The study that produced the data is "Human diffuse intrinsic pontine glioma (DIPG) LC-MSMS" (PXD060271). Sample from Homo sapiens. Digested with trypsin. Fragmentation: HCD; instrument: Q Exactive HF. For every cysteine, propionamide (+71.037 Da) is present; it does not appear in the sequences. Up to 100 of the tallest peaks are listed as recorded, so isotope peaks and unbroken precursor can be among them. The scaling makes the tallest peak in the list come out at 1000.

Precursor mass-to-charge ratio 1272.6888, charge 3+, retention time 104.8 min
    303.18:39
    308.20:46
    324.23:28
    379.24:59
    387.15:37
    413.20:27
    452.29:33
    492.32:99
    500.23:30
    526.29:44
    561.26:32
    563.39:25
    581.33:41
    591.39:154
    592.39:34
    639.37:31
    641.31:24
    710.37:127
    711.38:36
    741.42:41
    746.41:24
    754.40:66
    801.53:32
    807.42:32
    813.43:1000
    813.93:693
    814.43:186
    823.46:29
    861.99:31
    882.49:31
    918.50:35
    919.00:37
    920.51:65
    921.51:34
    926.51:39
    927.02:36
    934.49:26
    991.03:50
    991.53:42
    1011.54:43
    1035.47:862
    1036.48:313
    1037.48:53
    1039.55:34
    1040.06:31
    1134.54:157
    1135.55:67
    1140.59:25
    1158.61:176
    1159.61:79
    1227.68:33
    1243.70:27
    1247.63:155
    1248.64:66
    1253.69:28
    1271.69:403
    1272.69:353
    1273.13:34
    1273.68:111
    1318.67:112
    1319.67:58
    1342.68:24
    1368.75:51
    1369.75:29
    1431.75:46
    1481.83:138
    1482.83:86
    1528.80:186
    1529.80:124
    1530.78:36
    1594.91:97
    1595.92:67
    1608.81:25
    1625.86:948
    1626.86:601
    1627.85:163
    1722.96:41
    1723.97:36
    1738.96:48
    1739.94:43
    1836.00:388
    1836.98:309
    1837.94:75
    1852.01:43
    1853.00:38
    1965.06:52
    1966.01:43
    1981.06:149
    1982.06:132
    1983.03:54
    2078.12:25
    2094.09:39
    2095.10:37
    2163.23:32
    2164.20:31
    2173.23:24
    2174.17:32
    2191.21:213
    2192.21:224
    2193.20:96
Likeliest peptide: IPSDLLDKEFLPILQEEPLPPLALVPFTEEEQR
ID confidence: secure, 98%
Lower-ranked matches: none in contention
PTMs: none; Chemical formula: C177H279N39O54; Protein: GRB10-interacting GYF protein 2 (GIGYF2, Q6Y7W6); Measured neutral mass: 3815.045 Da
Interpreted peaks: 303.18 -> y2, 308.20 -> internal PLP, 324.23 -> internal LPI, 379.24 -> internal PPLA, 387.15 -> internal QEE, 413.20 -> b4, 452.29 -> internal PILQ, 492.32 -> internal PPLAL, 500.23 -> internal LQEE, 526.29 -> b5, 561.26 -> y4, 581.33 -> internal PILQE, 591.39 -> internal PPLALV, 592.39 -> internal PPLALV iso1, 639.37 -> b6, 641.31 -> internal PSDLLD, 710.37 -> internal PILQEE, 711.38 -> internal PILQEE iso1, 741.42 -> b13^2, 754.40 -> b7, 813.43 -> y14^2, 813.93 -> y14^2 iso1, 814.43 -> y14^2 iso2, 861.99 -> b15^2, 882.49 -> b8, 918.50 -> y16^2, 919.00 -> y16^2 iso1, 926.51 -> b16^2, 927.02 -> b16^2 iso1, 991.03 -> b17^2, 991.53 -> b17^2 iso1, 1011.54 -> b9, 1035.47 -> y8, 1036.48 -> y8 iso1, 1037.48 -> y8 iso2, 1039.55 -> b18^2, 1134.54 -> y9, 1135.55 -> y9 iso1, 1140.59 -> b10-18, 1158.61 -> b10, 1159.61 -> b10 iso1, 1247.63 -> y10, 1248.64 -> y10 iso1, 1253.69 -> b11-18, 1272.69 -> parent^3, 1318.67 -> y11, 1319.67 -> y11 iso1, 1368.75 -> b12, 1369.75 -> b12 iso1, 1431.75 -> y12, 1481.83 -> b13, 1482.83 -> b13 iso1, 1528.80 -> y13, 1529.80 -> y13 iso1, 1594.91 -> b14, 1595.92 -> b14 iso1, 1608.81 -> y14-17, 1625.86 -> y14, 1626.86 -> y14 iso1, 1627.85 -> y14 iso2, 1722.96 -> b15, 1723.97 -> b15 iso1, 1738.96 -> y15, 1836.00 -> y16, 1852.01 -> b16, 1965.06 -> y17, 1981.06 -> b17, 1982.06 -> b17 iso1, 2078.12 -> b18, 2094.09 -> y18, 2095.10 -> y18 iso1, 2174.17 -> b19-17, 2191.21 -> b19, 2192.21 -> b19 iso1, 2193.20 -> b19 iso2